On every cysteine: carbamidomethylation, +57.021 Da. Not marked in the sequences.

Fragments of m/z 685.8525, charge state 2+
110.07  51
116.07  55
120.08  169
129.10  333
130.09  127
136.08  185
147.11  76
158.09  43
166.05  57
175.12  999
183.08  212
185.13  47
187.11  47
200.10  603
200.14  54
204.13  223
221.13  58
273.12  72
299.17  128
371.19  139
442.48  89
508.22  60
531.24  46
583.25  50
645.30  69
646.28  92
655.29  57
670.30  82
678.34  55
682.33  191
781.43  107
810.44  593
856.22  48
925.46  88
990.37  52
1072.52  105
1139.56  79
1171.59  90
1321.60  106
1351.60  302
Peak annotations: 147.11 is y1, 204.13 is y2, 925.46 is y9, 1072.52 is y10, 1171.59 is y11, 200.10 is b2, 299.17 is b3, 583.25 is b5, 129.10 is y1-H2O, 130.09 is y1-NH3, 187.11 is y2-NH3, 183.08 is b2-NH3, 371.19 is internal PTAT, 120.08 is immonium F
Possible peptides:
1. AQVFDPTATTIGK, carrying a sodium ion in place of a proton (+21.982 Da) at an undetermined site, probable

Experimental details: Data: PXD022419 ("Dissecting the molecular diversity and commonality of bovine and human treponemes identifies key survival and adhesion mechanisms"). Conditions of this sample: material: cell pellet. Proteolysis was carried out with trypsin. The mass spectrometer used for acquisition was Q Exactive.